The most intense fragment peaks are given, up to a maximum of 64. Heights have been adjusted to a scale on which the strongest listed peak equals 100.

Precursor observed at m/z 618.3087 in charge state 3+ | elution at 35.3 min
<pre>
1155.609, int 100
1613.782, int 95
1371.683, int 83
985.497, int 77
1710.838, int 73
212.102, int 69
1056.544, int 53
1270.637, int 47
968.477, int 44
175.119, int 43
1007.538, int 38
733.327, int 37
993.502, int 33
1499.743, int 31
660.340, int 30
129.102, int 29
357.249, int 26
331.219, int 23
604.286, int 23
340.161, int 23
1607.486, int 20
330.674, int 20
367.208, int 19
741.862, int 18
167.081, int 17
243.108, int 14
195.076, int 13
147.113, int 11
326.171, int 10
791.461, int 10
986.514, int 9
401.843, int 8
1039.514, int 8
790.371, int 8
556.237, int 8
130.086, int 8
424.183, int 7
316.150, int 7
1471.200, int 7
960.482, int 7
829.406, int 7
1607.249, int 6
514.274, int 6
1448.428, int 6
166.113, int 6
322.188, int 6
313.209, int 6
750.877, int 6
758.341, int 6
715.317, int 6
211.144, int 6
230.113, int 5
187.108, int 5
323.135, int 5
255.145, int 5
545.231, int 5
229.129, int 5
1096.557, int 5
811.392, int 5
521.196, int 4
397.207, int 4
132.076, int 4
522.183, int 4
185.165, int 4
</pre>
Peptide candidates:
1) AAPNQTDVAPLDEAERR	99%
Mods: none
Theoretical neutral mass: 1851.9075 Da
Mass error: -1.7 ppm
Intensity explained: 69%
Bonds covered: 11 of 16
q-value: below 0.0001
Source protein: LLGL domain-containing protein (A0A5K4F378)
Protein's organism: Schistosoma mansoni
Neutral mass: 1851.904 Da
Order not fixed by the main ion series: P10-D12, E13-E15
Peak annotations:
  166.113 y2^2+
  175.119 y1
  211.144 internal-PL
  212.102 internal-PN
  230.113 internal-QT
  243.108 internal-NQ
  313.209 y2-H2O
  316.150 internal-TDV
  326.171 internal-PLD
  330.674 y5^2+
  331.219 y2
  340.161 internal-PNQ
  397.207 internal-APLD
  514.274 y4-NH3
  556.237 internal-PNQTD
  660.340 y5
  741.862 y13-NH3^2+
  758.341 y6-NH3
  968.477 y8-NH3
  985.497 y8
  1039.514 y9-NH3
  1056.544 y9
  1155.609 y10
  1270.637 y11
  1371.683 y12
  1499.743 y13
  1613.782 y14
  1710.838 y15

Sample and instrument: The biological source of the sample is Schistosoma mansoni. Conditions of this sample: material: esophageal fragment of adult worm; time: adult, 45 days after mouse infection. The digest was prepared with trypsin. Instrument: Q Exactive HF.